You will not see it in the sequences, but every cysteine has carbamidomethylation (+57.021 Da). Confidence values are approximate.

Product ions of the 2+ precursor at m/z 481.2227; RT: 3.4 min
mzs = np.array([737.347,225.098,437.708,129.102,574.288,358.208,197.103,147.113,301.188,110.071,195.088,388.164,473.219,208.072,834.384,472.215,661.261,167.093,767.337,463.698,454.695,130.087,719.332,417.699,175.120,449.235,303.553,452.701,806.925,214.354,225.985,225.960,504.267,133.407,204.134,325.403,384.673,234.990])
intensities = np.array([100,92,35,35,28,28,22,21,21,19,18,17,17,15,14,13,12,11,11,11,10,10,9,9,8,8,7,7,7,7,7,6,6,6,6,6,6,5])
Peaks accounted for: y1 at 147.11, y2 at 204.13, y3 at 301.19, y4 at 358.21, y6 at 574.29, y7 at 737.35, y8^2 at 437.71, b2 at 225.10, b3 at 388.16, b6 at 661.26, y1-H2O at 129.10, y1-NH3 at 130.09, y7-H2O at 719.33, a2 at 197.10, prec-H2O^2 at 472.22, immonium H at 110.07
Leading candidate: SHYSEGPGK [99%]
Chemical formula: C41H60N12O15; Theoretical neutral mass: 960.4301 Da; Cleavages seen: 7 of 8; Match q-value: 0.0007; Measured neutral mass: 960.431 Da; Peptide ends: one end was not made by the enzyme; Stretches of unproven order: S4-E5

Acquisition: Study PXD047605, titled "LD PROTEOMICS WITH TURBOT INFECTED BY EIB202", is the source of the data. Sample origin: Scophthalmus maximus. Sample details: material: liver lipid droplets; time: 48 hours post-injection; treatment: PBS injection (control). Cleaved with trypsin. How were the spectra acquired? On Q Exactive HF, using HCD.